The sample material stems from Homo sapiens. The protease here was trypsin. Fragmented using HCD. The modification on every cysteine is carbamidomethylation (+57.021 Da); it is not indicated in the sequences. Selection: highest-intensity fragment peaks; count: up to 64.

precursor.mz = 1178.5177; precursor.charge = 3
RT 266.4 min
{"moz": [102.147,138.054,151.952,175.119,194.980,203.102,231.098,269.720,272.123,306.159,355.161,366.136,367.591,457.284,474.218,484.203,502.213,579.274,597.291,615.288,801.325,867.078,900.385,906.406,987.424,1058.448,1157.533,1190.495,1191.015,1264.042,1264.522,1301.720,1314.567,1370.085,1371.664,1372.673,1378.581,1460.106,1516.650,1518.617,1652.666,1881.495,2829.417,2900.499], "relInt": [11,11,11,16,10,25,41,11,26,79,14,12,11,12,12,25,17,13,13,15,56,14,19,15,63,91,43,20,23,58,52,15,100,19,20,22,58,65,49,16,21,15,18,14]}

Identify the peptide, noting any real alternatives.
TEN(deam)GVIYQTFCDMTSGGGGWTLVASVHENDMR
Conf.: 0.99

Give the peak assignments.
y1 = 175.119 | y2 = 306.159 | y6 = 801.325 | y7 = 900.385 | y8 = 987.424 | y9 = 1058.448 | y10 = 1157.533 | y10(2+) = 579.274 | y12 = 1371.664 | y22(2+) = 1190.495 | y23(2+) = 1264.042 | y25(2+) = 1378.581 | y26(2+) = 1460.106 | y27(2+) = 1516.650 | b2 = 231.098 | b5 = 502.213 | b6 = 615.288 | b8 = 906.406 | b11 = 1314.567 | y25-NH3(2+) = 1370.085 | b5-H2O = 484.203 | b6-H2O = 597.291 | a2 = 203.102 | a5 = 474.218 | int. N(deam)GV = 272.123 | y12 13C = 1372.673

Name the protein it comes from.
Intelectin-1 (ITLN1, Q8WWA0), residues 60 to 91.

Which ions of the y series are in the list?
y1, y2, y6, y7, y8, y9, y10, y12, y22, y23, y25, y26 and y27.

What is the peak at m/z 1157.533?
The annotation at m/z 1157.533 is y10, which stands for the last 10 residues (VASVHENDMR), charge 1+.

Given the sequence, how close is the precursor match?
The calculated value is m/z 1178.5184, and the resulting error is -0.6 ppm.